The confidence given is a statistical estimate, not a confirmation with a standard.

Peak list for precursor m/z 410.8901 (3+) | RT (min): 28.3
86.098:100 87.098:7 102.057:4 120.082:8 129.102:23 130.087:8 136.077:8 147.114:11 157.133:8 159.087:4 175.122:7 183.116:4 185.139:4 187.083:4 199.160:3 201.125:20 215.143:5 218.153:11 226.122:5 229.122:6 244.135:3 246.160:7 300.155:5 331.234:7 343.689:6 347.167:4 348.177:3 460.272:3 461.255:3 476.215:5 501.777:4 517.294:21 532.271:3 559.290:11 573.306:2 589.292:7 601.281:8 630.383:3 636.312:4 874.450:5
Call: LDKDELGEIAK
Match probability: 99%
Other contenders: nothing close
Chemical formula: C53H91N13O20
Calculated mass: 1229.6503 Da
Share of listed intensity explained: 67%
Cleavages seen: 9 of 10
From protein: Methylglyoxal reductase DkgA (dkgA, Q8XBT6)
Measured neutral mass: 1229.648 Da
Assignments:
86.098: immonium L/I
129.102: y1-H2O
130.087: y1-NH3
147.114: y1
201.125: a2
218.153: y2
229.122: b2
300.155: ELG internal
331.234: y3
460.272: y4
501.777: y9^2
517.294: y5
559.290: y10^2
601.281: b5
630.383: y6
874.450: y8

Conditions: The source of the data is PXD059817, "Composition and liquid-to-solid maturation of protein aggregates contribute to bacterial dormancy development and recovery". Taxon: Escherichia coli. Sample details: material: cells; extract: insoluble protein aggregates (detergent-washed pellet). Proteolytic enzyme: trypsin. Instrument used: Q Exactive HF.